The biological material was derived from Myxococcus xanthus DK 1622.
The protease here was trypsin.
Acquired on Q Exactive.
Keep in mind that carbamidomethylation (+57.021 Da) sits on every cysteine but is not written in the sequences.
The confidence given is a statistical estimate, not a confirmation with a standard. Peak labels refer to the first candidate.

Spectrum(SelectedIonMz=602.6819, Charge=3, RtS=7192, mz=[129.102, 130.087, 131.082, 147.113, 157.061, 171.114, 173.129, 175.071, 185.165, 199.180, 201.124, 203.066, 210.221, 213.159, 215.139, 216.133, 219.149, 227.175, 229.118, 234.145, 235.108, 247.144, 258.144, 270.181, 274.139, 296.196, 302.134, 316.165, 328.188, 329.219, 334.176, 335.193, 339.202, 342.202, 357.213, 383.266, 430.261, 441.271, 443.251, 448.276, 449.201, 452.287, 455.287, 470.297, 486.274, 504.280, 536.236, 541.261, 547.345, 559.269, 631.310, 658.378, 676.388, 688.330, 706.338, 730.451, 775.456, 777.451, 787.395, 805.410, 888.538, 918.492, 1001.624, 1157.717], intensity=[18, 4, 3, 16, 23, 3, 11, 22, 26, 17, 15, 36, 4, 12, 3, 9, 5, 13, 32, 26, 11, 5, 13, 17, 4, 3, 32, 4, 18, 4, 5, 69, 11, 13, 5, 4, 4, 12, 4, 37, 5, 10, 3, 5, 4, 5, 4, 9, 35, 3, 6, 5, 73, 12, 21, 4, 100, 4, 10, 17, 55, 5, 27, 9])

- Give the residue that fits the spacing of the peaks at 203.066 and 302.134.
  Spacing 99.068 -> valine (V), residue mass 99.068.

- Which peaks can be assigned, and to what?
  y1 +K = 147.113, y2 +S = 234.145, y3 +T = 335.193, y4 +L = 448.276, y5 +V = 547.345, y6 +E = 676.388, y7 +V = 775.456, y8 +L = 888.538, y9 +L = 1001.624, y11 +GV = 1157.717, b2 +SD = 203.066, b3 +V = 302.134, b4 +F = 449.201, b5 +S = 536.236, b7 +LG = 706.338, b8 +V = 805.410, b9 +L = 918.492, y1-H2O = 129.102, y1-NH3 = 130.087, y2-H2O = 216.133, y6-H2O = 658.378, b6-H2O = 631.310, b7-H2O = 688.330, b8-H2O = 787.395, a2 = 175.071, a3 = 274.139, int. LG = 171.114, int. SL-CO = 173.129, int. VL-CO = 185.165, int. LL-CO = 199.180, int. SL = 201.124, int. VL = 213.159, int. LT = 215.139, int. VF-CO = 219.149, int. LL = 227.175, int. VE = 229.118, int. FS = 235.108, int. VF = 247.144, int. SLG = 258.144, int. LGV = 270.181, int. VFS-H2O = 316.165, int. VEV = 328.188, int. VFS = 334.176, int. LVE = 342.202, int. SLGV = 357.213, int. LGVL = 383.266, int. LVEV = 441.271, int. EVLT = 443.251, int. LLVE = 455.287

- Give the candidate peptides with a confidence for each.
  SDVFSLGVLLVEVLTSK
Probability: 0.99

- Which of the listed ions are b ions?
  b2, b3, b4, b5, b7, b8 and b9.

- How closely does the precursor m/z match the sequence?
  The theoretical m/z is 602.6801, which gives an error of +2.9 ppm.